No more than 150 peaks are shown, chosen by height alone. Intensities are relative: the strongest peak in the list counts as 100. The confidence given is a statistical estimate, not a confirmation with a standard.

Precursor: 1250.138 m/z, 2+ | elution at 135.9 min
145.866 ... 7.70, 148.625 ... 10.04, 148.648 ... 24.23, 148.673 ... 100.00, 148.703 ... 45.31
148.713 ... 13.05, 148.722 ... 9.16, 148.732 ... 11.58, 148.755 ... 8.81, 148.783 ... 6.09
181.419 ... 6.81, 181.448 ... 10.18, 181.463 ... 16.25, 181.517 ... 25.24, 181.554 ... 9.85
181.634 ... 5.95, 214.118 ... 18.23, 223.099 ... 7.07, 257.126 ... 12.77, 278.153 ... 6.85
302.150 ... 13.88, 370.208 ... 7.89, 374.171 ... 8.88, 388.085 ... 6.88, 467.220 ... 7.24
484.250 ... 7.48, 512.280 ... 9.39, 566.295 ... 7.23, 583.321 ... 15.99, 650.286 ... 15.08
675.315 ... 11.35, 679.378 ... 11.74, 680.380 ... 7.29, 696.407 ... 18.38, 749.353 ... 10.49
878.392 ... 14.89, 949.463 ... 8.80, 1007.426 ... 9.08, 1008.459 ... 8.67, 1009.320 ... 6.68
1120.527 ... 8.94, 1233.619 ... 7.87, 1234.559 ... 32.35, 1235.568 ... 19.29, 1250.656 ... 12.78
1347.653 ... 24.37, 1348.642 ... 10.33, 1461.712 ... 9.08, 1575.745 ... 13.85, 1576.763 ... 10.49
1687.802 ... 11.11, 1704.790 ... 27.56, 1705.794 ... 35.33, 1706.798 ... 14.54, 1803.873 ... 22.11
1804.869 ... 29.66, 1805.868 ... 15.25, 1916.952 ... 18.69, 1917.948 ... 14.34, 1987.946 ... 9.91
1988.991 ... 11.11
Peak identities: [(278.153, "y2"), (650.286, "y5"), (749.353, "y6"), (878.392, "y7"), (1007.426, "y8"), (1120.527, "y9"), (1234.559, "y10"), (1347.653, "y11"), (1575.745, "y13"), (1704.790, "y14"), (1803.873, "y15"), (1916.952, "y16"), (214.118, "b2"), (512.280, "b5"), (583.321, "b6"), (696.407, "b7"), (1687.802, "y14-NH3"), (566.295, "b6-NH3"), (679.378, "b7-NH3"), (257.126, "internal NAA"), (370.208, "internal INAA"), (680.380, "b7-NH3 13C"), (1235.568, "y10 13C"), (1705.794, "y14 13C"), (1706.798, "y14 13C2"), (1804.869, "y15 13C"), (1805.868, "y15 13C2"), (1917.948, "y16 13C")]
Possible peptides:
1. VNINAALVEDIINLEEVNEEMK [very high, 99%]
Protein: Ribosome-recycling factor, mitochondrial (MRRF, Q96E11) | Residues: 72-93 | Measured neutral mass: 2498.261 Da | Order not shown by the fragments: V1-N2, I3-A5, D10-I11, N18-E20, M21-K22

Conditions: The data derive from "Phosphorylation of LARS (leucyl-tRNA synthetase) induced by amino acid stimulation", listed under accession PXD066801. The origin of the sample is Homo sapiens. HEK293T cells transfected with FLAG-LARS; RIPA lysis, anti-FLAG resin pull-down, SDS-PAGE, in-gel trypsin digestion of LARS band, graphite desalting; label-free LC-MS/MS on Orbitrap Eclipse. Sample conditions: strain: HEK293T; material: cells; genotype: overexpression of FLAG-tagged LARS; extract: anti-FLAG affinity purification, in-gel digest of LARS band. Enzyme used for proteolysis: trypsin. MS used: Orbitrap Eclipse.